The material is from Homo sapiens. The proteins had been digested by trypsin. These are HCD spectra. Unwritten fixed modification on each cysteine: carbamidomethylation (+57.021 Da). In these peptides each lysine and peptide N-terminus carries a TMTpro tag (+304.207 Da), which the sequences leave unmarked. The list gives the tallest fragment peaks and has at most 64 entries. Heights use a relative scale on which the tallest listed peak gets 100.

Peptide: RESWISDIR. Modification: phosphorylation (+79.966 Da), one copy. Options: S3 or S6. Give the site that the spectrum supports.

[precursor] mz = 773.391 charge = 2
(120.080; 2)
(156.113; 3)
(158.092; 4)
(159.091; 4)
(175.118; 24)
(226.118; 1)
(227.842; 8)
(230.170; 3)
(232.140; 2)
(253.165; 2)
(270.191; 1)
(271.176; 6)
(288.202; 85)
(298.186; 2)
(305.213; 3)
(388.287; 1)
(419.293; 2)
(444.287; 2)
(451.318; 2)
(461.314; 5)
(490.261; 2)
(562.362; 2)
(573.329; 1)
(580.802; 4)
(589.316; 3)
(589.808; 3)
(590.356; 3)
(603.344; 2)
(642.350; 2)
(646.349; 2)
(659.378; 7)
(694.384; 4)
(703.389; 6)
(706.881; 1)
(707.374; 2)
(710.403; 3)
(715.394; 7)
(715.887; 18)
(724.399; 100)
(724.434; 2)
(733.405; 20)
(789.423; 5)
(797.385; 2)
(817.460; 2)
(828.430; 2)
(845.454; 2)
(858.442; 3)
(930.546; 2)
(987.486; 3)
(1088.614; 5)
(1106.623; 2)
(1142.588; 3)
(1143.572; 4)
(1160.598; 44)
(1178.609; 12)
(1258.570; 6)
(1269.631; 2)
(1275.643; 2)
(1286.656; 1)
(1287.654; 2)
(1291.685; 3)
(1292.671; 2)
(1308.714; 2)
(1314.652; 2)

A fit to y4 at 490.261, y5 at 603.344 and y6 at 789.423 is obtained with S3 and not with S6. Modification site S3, peptide RES[+79.9663]WISDIR.

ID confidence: 99%
Peak labels:
y1	175.118
y2	288.202
y4	490.261
y5	603.344
y6	789.423
b1	461.314
b2	590.356
b7	1258.570
y1-17	158.092
y2-18	270.191
y2-17	271.176
y7-98	858.442
y8-98	987.486
b2-17	573.329
b3-98	659.378
b4-98	845.454
b7-98	1160.598
b7-98^2+	580.802
a2	562.362
precursor-98^2+	724.399
immonium W	159.091
tag ion	305.213